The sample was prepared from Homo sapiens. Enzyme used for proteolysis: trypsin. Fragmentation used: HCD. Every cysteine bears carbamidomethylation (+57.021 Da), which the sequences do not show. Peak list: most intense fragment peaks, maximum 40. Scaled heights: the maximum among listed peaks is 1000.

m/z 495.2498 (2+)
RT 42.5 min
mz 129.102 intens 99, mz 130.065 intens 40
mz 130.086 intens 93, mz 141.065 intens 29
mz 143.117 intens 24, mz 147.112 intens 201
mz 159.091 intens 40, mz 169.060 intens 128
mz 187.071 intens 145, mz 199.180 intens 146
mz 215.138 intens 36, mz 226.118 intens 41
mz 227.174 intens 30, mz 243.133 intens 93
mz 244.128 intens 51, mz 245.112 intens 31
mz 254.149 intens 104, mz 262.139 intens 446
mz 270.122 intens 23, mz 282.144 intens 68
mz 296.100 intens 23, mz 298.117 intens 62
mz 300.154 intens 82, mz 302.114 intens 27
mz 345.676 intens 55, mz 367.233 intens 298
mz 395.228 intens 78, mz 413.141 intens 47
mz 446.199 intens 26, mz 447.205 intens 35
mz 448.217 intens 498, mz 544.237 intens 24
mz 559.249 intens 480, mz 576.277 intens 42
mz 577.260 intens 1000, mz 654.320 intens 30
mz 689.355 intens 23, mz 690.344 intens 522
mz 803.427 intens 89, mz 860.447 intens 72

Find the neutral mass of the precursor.
Neutral mass: 988.485 Da; formula: (m/z − 1.00728) × 2.

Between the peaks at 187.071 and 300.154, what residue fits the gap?
gap=113.083; residue=leucine or isoleucine (L/I); residue mass=113.084

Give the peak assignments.
129.102  y1-H2O
130.086  y1-NH3
147.112  y1
159.091  Imm-W
169.060  b2-H2O
187.071  b2
199.180  int LI-CO
215.138  int IQ(+0.98)-CO
227.174  int LI
243.133  int IQ(+0.98)
244.128  y2-H2O
245.112  y2-NH3
262.139  y2
282.144  b3-H2O
300.154  b3
302.114  int WD
345.676  y5++
395.228  b4-H2O
448.217  y3
544.237  int IQ(+0.98)WD
559.249  y4-H2O
577.260  y4
690.344  y5
803.427  y6
860.447  y7

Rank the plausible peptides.
EGLIQ(+0.98)WDK
Estimated probability: 0.99

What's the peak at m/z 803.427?
m/z 803.427 is y6: the last 6 residues (LIQWDK), charge 1+.

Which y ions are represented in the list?
y1, y2, y3, y4, y5, y6 and y7.